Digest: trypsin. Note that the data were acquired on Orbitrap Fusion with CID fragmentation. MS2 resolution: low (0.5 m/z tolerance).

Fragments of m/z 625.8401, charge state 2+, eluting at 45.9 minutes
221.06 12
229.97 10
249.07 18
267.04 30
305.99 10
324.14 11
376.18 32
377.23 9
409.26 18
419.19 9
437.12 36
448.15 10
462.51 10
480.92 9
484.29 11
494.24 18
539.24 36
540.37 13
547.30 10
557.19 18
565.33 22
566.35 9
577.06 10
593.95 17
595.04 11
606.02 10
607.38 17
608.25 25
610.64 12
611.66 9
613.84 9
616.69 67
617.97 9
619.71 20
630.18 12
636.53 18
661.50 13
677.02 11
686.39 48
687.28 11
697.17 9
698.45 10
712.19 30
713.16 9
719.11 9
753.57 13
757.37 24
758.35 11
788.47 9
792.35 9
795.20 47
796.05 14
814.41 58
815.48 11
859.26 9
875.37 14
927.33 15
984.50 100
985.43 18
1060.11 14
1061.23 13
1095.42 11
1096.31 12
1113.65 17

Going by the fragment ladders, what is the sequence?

From precursor m/z 625.8401 and charge 2+, the neutral mass comes to 1249.666 Da.

The y ions, taken from the C-terminus, build up from water plus a proton (19.018):
y1 376.18: +357.16 = K(+229.16)
y2 539.24: +163.06 = Y
y3 686.39: +147.15 = F
y4 757.37: +70.98 = A
y5 814.41: +57.04 = G
y7 984.50: +170.09 = a gap, perhaps A + V, or G + L/I
y8 1113.65: +129.15 = E
How far from the last y ion to MH+? 137.02 = H

b series | from N-terminus | start H+ (1.007):
b2 267.04: +266.03 = a gap, perhaps E + H
b3 324.14: +57.10 = G
b4 437.12: +112.98 = L/I
b5 494.24: +57.12 = G
b6 565.33: +71.09 = A
b7 712.19: +146.86 = F
b8 875.37: +163.18 = Y
(MH+ - H2O) less the final b ion: 357.29 = K(+229.16)

It matches HEGLGAFYK[TMT6plex], which is 1249.666 Da by calculation. The ladders do not distinguish L from I.

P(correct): 0.99
Interpreted peaks: 376.18 y1+, 539.24 y2+, 686.39 y3+, 757.37 y4+, 814.41 y5+, 984.50 y7+, 1113.65 y8+, 267.04 b2+, 324.14 b3+, 437.12 b4+, 494.24 b5+, 565.33 b6+, 712.19 b7+, 875.37 b8+, 249.07 b2-H2O+, 305.99 b3-H2O+, 419.19 b4-H2O+, 616.69 prec-H2O++, 377.23 y1+ isotope, 540.37 y2+ isotope, 566.35 b6+ isotope, 687.28 y3+ isotope, 713.16 b7+ isotope, 758.35 y4+ isotope, 815.48 y5+ isotope, 985.43 y7+ isotope